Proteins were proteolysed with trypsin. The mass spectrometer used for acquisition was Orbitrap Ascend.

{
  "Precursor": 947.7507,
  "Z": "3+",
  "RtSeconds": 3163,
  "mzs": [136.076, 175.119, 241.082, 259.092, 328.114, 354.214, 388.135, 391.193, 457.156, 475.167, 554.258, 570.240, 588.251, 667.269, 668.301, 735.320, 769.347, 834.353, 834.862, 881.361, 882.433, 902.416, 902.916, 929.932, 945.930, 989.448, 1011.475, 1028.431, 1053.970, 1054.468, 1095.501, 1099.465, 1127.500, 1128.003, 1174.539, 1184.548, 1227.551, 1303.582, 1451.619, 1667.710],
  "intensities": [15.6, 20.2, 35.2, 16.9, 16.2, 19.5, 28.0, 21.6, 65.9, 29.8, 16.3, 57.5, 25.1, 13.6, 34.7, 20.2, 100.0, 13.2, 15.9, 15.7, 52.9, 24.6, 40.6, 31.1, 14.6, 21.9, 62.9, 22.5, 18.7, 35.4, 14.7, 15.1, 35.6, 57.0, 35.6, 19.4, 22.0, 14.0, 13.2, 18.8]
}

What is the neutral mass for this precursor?
2840.230 Da, obtained as 3 × (m/z − 1.00728).

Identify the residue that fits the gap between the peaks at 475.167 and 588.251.
The spacing of 113.084 matches leucine or isoleucine (L/I), whose residue mass is 113.084.

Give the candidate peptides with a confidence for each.
[+42.0106]-SEESLFESSPQKM[+15.9949]EYEITNYSER
Assignment confidence: 99%

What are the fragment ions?
imm(Y) = 136.076 | y1 = 175.119 | b2-H2O = 241.082 | b2 = 259.092 | int(PQK) = 354.214 | b3 = 388.135 | y3 = 391.193 | b4-H2O = 457.156 | b4 = 475.167 | y4 = 554.258 | b5-H2O = 570.240 | b5 = 588.251 | y5 = 668.301 | b6 = 735.320 | y6 = 769.347 | b14^2 = 834.353 | b14^2 iso1 = 834.862 | y7 = 882.433 | y14^2 = 902.416 | y14^2 iso1 = 902.916 | y15^2 = 945.930 | y16^2 = 989.448 | y8 = 1011.475 | b17-NH3^2 = 1028.431 | y17^2 = 1053.970 | y17^2 iso1 = 1054.468 | y18-CH4SO^2 = 1095.501 | y18^2 = 1127.500 | y18^2 iso1 = 1128.003 | y9 = 1174.539 | y20^2 = 1227.551 | y10 = 1303.582 | b14 = 1667.710

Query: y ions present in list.
y1, y3, y4, y5, y6, y7, y8, y9, y10, y14, y15, y16, y17, y18 and y20.